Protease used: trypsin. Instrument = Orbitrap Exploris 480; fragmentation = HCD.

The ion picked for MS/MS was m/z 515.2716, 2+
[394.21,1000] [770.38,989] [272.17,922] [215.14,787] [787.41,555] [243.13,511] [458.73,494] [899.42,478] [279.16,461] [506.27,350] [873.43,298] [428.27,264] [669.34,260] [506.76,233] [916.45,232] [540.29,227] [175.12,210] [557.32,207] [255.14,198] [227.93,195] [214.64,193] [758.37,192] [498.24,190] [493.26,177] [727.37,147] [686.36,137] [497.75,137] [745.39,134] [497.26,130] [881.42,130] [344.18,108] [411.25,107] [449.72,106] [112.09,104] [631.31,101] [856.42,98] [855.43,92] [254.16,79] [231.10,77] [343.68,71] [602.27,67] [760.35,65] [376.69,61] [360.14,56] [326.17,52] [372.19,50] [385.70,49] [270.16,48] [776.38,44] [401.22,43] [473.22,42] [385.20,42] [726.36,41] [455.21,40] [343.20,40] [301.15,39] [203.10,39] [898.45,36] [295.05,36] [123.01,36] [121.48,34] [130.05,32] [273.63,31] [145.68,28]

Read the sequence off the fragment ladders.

Neutral precursor mass: 1028.529 Da, from m/z 515.2716 at charge 2+.

y ladder (C-terminus first), start = water + proton (19.018):
y1 175.12: +156.10 = R
y2 272.17: +97.05 = P
y3 428.27: +156.10 = R
y4 557.32: +129.05 = E
y5 686.36: +129.04 = E
y6 787.41: +101.05 = T
y7 916.45: +129.04 = E
Beyond the last y ion, up to the whole peptide (MH+): 113.09 = L/I

Series: b; read from: N-terminus; start: a proton (1.007):
b2 243.13: +242.12 = possibly E + L/I, or K + N (order not shown)
b3 344.18: +101.05 = T
b4 473.22: +129.04 = E
b5 602.27: +129.05 = E
b6 758.37: +156.10 = R
b7 855.43: +97.06 = P
From the last b ion up to MH+ less water: 156.10 = R

Calculated mass 1028.525 Da; matched peptide LETEERPR. Note that the steps do not separate L from I.

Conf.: 0.99
Fragment assignments: Imm-R-17 at 112.09, y1 at 175.12, internal ET-28 at 203.10, a2 at 215.14, internal ET at 231.10, b2 at 243.13, y2-18 at 254.16, y2-17 at 255.14, y4-18(2+) at 270.16, y2 at 272.17, y4(2+) at 279.16, b3-18 at 326.17, y5(2+) at 343.68, b3 at 344.18, internal ETE at 360.14, y6-18(2+) at 385.20, y6-17(2+) at 385.70, y6(2+) at 394.21, y3-17 at 411.25, y3 at 428.27, y7-18(2+) at 449.72, b4-18 at 455.21, y7(2+) at 458.73, b4 at 473.22, prec-18(2+) at 506.27, prec-17(2+) at 506.76, y4-17 at 540.29, y4 at 557.32, b5 at 602.27, y5-17 at 669.34, y5 at 686.36, b6 at 758.37, y6-17 at 770.38, y6 at 787.41, b7 at 855.43, y7-17 at 899.42, y7 at 916.45